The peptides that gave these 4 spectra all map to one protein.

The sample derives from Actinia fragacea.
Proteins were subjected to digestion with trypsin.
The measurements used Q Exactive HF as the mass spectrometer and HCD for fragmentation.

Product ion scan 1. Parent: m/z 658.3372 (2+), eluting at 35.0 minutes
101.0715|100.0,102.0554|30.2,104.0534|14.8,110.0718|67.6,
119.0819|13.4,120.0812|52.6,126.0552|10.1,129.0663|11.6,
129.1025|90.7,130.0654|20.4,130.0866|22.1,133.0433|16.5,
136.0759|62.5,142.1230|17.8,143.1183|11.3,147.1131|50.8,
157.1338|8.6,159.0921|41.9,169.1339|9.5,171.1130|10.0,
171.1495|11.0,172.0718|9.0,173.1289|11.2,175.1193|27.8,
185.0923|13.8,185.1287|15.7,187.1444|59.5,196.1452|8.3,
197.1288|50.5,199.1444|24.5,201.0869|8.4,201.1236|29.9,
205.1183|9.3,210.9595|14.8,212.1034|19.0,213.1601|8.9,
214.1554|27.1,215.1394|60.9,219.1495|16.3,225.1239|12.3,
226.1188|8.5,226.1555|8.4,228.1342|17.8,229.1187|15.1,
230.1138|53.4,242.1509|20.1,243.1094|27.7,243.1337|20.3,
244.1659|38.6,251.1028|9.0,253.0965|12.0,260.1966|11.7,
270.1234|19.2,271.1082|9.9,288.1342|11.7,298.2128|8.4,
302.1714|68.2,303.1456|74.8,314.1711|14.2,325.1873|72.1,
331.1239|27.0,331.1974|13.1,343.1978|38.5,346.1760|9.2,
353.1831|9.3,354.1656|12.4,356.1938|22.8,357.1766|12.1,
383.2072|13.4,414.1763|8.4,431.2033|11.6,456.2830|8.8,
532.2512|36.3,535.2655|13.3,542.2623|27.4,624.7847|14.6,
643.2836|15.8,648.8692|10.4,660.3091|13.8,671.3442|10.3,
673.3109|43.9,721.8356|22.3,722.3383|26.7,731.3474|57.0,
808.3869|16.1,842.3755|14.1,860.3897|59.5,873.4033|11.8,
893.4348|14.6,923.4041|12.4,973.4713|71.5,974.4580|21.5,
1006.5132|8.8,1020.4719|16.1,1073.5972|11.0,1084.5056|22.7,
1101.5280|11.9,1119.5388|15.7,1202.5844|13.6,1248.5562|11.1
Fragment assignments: y2 = 303.15, y3 = 431.20, y4 = 532.25, y5 = 660.31, y6 = 731.35, y7 = 860.39, y8 = 973.47, y9 = 1101.53, y10 = 1202.58, b2 = 215.14, b3 = 343.20, b4 = 456.28, y3-17 = 414.18, y5-17 = 643.28, y7-18 = 842.38, y9-17 = 1084.51, y9-18^2 = 542.26, b2-18 = 197.13, b3-18 = 325.19, a2 = 187.14, int(LEA) = 314.17, Imm-Q = 101.07, Imm-E = 102.06, Imm-H = 110.07, Imm-F = 120.08
Best match: ITQLEAQTQHF
Reliability: 0.99
Close rivals: none close

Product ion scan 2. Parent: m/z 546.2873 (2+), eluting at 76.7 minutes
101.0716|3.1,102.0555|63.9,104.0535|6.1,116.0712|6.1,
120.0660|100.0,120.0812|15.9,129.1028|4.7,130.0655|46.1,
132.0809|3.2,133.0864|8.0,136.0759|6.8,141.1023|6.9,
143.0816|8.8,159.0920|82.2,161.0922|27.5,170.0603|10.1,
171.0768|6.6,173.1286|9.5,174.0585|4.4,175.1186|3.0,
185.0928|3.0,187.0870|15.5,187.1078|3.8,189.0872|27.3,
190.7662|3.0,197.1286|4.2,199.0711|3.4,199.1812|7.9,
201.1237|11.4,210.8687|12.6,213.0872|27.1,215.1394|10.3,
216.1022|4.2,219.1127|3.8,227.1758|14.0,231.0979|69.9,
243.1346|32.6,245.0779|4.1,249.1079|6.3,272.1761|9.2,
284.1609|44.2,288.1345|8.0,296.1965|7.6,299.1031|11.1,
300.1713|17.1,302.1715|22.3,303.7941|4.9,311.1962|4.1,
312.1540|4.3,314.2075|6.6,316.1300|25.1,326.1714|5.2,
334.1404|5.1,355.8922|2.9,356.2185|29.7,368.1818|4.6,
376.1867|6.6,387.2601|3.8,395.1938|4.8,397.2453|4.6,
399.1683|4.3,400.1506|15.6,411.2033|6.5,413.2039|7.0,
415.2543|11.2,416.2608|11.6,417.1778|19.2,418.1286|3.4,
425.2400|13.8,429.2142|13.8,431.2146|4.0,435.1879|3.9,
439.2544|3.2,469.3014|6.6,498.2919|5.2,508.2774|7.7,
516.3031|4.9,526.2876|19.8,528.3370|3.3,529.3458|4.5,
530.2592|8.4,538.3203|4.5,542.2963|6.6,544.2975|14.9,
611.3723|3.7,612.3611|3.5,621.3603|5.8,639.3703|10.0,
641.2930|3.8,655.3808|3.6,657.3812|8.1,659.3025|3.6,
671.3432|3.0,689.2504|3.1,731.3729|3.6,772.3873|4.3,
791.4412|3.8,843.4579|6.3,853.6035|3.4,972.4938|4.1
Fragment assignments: y1 = 120.07, y2 = 249.11, y3 = 435.19, b2 = 189.09, b3 = 302.17, b4 = 415.25, b5 = 544.30, b6 = 657.38, b7 = 843.46, b8 = 972.49, y1-18 = 102.06, y2-18 = 231.10, y3-18 = 417.18, y4-18 = 530.26, y5-18 = 659.30, y6-18 = 772.39, b2-18 = 171.08, b3-18 = 284.16, b4-18 = 397.25, b5-18 = 526.29, b6-18 = 639.37, a2 = 161.09, a4 = 387.26, a5 = 516.30, int(SL-28) = 173.13, int(LL-28) = 199.18, int(SL) = 201.12, int(LE-28) = 215.14, int(LL) = 227.18, int(LE) = 243.13, int(LW-28) = 272.18, int(WE-28) = 288.13, int(SLL-18) = 296.20, int(LW) = 300.17, int(SLL) = 314.21, int(WE) = 316.13, int(LLE) = 356.22, int(ELW-18) = 411.20, int(ELW) = 429.21, int(LLEL) = 469.30, int(LELW) = 542.30, Imm-W = 159.09
Best match: TSLLELWET
Reliability: 0.99
Close rivals: none close

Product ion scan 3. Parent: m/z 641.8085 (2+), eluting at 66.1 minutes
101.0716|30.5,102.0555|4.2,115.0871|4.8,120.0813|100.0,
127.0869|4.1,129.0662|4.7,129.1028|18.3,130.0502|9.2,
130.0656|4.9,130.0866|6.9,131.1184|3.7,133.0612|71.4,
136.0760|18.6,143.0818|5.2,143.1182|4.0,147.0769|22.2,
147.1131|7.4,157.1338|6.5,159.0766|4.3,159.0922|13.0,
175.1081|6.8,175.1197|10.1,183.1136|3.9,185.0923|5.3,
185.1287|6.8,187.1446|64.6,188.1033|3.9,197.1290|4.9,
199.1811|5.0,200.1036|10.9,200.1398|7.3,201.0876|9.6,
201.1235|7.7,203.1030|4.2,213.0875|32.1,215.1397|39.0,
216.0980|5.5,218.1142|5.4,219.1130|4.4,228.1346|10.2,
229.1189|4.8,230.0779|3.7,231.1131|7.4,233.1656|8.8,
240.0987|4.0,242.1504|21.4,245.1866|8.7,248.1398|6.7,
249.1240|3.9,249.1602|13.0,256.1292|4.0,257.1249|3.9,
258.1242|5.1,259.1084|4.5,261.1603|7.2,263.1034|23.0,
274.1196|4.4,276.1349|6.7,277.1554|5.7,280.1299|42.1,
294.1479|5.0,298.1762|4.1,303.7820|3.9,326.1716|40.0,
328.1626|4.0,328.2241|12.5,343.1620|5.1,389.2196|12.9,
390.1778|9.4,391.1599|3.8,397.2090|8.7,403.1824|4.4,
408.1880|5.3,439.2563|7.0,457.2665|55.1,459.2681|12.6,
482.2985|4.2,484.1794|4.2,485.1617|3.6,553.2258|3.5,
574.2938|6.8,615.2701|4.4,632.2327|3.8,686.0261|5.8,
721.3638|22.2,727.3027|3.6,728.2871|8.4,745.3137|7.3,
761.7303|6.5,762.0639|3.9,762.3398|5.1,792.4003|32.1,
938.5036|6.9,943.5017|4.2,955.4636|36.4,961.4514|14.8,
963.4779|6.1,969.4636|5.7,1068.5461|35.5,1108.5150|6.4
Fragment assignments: y1 = 133.06, y2 = 280.13, y3 = 408.19, b2 = 228.13, b3 = 343.16, b6 = 615.27, b7 = 762.34, y2-17 = 263.10, y3-18 = 390.18, y3-17 = 391.16, b7-17 = 745.31, a2 = 200.14, int(FLQ) = 389.22, Imm-Q = 101.07, Imm-F = 120.08
Best match: LNDNSAFLQFN
Reliability: 0.99
Close rivals: none close

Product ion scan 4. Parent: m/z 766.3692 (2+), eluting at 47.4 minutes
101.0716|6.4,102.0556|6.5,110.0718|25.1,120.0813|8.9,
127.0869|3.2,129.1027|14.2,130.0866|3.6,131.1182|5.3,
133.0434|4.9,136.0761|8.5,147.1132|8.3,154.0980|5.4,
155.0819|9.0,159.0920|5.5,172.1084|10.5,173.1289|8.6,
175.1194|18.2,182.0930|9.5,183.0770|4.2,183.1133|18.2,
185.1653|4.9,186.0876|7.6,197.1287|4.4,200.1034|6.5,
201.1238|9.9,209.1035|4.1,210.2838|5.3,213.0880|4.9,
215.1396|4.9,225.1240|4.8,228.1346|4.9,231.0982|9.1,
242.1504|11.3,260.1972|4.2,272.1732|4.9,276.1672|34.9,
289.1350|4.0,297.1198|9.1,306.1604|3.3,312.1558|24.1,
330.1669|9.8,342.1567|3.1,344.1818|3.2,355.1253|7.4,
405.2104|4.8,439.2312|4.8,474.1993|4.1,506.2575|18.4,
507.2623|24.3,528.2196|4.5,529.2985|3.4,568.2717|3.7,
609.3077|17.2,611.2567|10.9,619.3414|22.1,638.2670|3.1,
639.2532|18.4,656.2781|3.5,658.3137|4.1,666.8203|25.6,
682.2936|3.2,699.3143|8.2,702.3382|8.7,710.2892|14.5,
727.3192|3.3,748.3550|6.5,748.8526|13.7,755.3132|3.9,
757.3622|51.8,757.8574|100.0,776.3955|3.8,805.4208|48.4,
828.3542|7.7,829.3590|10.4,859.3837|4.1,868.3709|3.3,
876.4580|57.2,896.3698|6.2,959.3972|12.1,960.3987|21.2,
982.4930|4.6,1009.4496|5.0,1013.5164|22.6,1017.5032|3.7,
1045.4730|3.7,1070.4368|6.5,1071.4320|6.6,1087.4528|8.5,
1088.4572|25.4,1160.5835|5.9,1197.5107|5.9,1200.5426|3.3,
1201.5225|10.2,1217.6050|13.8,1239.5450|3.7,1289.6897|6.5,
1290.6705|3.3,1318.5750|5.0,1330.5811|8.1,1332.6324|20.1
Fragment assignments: y1 = 175.12, y2 = 276.17, y3 = 405.21, y4 = 506.26, y5 = 619.34, y6 = 805.42, y7 = 876.46, y8 = 1013.52, y8^2 = 507.26, y9 = 1160.58, y10 = 1217.61, y10^2 = 609.31, y11 = 1332.63, y11^2 = 666.82, y12^2 = 702.34, b2 = 200.10, b6 = 656.28, b7 = 727.32, y11-17^2 = 658.31, b2-18 = 182.09, b2-17 = 183.08, b3-18 = 297.12, b4-17 = 355.13, b6-18 = 638.27, b6-17 = 639.25, b7-17 = 710.29, b8-17 = 896.37, b9-17 = 1009.45, b11-17 = 1239.55, a1 = 101.07, a2 = 172.11, precursor-18^2 = 757.36, precursor-17^2 = 757.86, int(LT-18) = 197.13, int(HA) = 209.10, int(TE-18) = 213.09, int(LT) = 215.14, int(TE) = 231.10, int(GFH) = 342.16, int(LTE) = 344.18, Imm-E = 102.06, Imm-H = 110.07, Imm-F = 120.08, Imm-W = 159.09
Best match: QAN[Deamidated]GFHAWLTETR
Reliability: 0.99
Close rivals: none close

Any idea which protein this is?
Spectrin alpha chain, non-erythrocytic 1-like (LOC116308157, A0A6P8J9G7, Actinia tenebrosa).